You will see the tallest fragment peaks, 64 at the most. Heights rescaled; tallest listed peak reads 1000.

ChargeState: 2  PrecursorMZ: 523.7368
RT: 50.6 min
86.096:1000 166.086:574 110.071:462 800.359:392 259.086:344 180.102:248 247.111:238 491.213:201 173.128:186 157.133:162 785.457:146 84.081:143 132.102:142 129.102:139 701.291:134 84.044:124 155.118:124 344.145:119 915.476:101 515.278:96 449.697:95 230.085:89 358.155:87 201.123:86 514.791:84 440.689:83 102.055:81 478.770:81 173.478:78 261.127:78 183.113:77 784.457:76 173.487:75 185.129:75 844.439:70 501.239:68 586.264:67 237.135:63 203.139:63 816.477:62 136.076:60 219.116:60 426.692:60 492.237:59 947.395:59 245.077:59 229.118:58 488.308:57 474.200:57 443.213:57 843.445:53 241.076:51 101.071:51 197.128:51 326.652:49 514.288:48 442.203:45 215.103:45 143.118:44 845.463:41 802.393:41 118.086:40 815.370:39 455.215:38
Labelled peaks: y2 (259.086) | y3 (358.155) | y5 (586.264) | y6 (701.291) | y7 (800.359) | y8 (947.395) | y8++ (474.200) | b2 (247.111) | y2-H2O (241.076) | y8-CH4SO++ (442.203) | b2-CH4SO (183.113) | a2 (219.116) | internal-VDE (344.145) | internal-VDEV (443.213) | immonium E-H2O (84.044) | immonium E (102.055) | immonium H (110.071)
Proposed peptide: VM(ox)VDEVVHC - almost certain, 99%
Mods: oxidation on M2
Formula: C43H71N11O15S2
Calculated monoisotopic mass: 1045.4573 Da
Precursor error: +1.7 ppm
Explained intensity: 31%
Measured neutral mass: 1045.459 Da
Order not shown by the fragments: E5-V6, H8-C9

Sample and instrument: Source species: Homo sapiens. Recorded for this sample: run type: fraction series; strain: SK-N-MC expressing HLA-A*02:01; material: cells; health: Ewing sarcoma; treatment: interferon gamma; dose: 100 IU/mL; time: 24 h; extract: HLA class I peptides (bb7.2 immunoprecipitation); fraction: 8. Protease digestion: not performed. Acquisition: HCD on Orbitrap Fusion.